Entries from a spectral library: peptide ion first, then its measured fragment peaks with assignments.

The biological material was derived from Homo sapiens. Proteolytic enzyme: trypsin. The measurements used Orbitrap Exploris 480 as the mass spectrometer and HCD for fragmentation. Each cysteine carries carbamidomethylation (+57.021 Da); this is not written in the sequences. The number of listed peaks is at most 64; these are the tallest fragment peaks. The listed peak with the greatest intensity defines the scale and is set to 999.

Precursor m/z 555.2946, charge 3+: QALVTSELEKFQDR
> 811.505: 999
> 626.812: 771 [y10++]
> 565.275: 522 [y4]
> 822.411: 515 [y6]
> 693.367: 472 [y5]
> 230.114: 428
> 549.625: 384 [precursor-NH3+++]
> 175.119: 332 [y1]
> 676.345: 292 [y11++]
> 576.290: 280 [y9++]
> 935.497: 251 [y7]
> 406.258: 240
> 185.166: 221 [internal LV-CO]
> 601.370: 213
> 172.108: 209 [a2]
> 155.082: 200
> 549.293: 199 [precursor-H2O+++]
> 711.369: 198 [b7-H2O]
> 182.093: 197 [b2-H2O]
> 159.078: 192
> 154.098: 172
> 418.204: 153 [y3]
> 1252.606: 152 [y10]
> 300.118: 136 [internal TSE-H2O]
> 882.545: 126
> 200.104: 125 [b2]
> 549.970: 118
> 468.249: 118 [y7++]
> 201.123: 116 [internal VT]
> 733.893: 115
> 295.177: 114 [b3-H2O]
> 171.077: 113 [internal TS-H2O]
> 732.895: 109 [y12++]
> 296.163: 101 [b3-NH3]
> 1064.544: 101 [y8]
> 179.081: 99
> 1253.642: 99
> 189.088: 98 [internal TS]
> 543.617: 96
> 240.134: 96
> 248.163: 95
> 318.129: 93 [internal TSE]
> 183.149: 92
> 1152.575: 90 [y9 13C]
> 217.081: 88 [internal SE]
> 243.135: 87 [internal EL]
> 173.129: 85 [internal VT-CO]
> 1151.564: 85 [y9]
> 313.188: 80 [b3]
> 213.162: 80 [internal LV]
> 290.148: 78 [y2]
> 714.455: 76
> 488.286: 75
> 533.274: 74 [internal EKFQ]
> 1296.890: 73
> 468.758: 71
> 564.313: 70
> 532.782: 70 [y8++]
> 547.332: 66
> 183.079: 59 [b2-NH3]
> 421.460: 56
> 449.648: 56
Confidence in the match: near certain, 99%

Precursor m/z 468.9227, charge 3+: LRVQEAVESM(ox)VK
> 405.225: 999
> 626.362: 437 [b5]
> 609.290: 365 [y5]
> 697.398: 359 [b6]
> 497.326: 193 [b4]
> 708.363: 184 [y6]
> 644.363: 150 [y6-CH4SO]
> 545.293: 145 [y5-CH4SO]
> 378.202: 143
> 480.248: 125 [y4]
> 669.405: 113 [a6]
> 313.684: 112 [b5++]
> 175.119: 103
> 598.372: 98 [a5]
> 416.250: 92 [y4-CH4SO]
> 246.182: 79 [y2]
> 527.284: 72
> 768.491: 69
> 591.282: 69 [y5-H2O]
> 147.113: 62 [y1]
> 715.405: 62
> 498.322: 58
> 680.378: 56 [b6-NH3]
> 779.409: 50 [y7]
> 364.118: 47 [internal ESM(ox)]
> 264.145: 45
> 270.191: 45 [b2]
> 346.105: 44 [internal ESM(ox)-H2O]
> 550.278: 43
> 149.052: 39
> 249.164: 37 [b4++]
> 299.689: 36
> 209.092: 32
Confidence in the match: near certain, 99%

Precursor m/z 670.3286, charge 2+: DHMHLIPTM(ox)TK
> 253.094: 999 [b2]
> 593.296: 566 [y5]
> 747.369: 517 [b6]
> 384.133: 485 [b3]
> 638.332: 432 [precursor-CH4SO++]
> 612.817: 377 [y10++]
> 529.302: 340 [y5-CH4SO]
> 706.385: 330 [y6]
> 892.521: 309
> 521.191: 269 [b4]
> 1111.906: 250
> 478.902: 239
> 210.817: 232
> 200.434: 231
> 241.120: 216
> 145.081: 207
Confidence in the match: near certain, 98%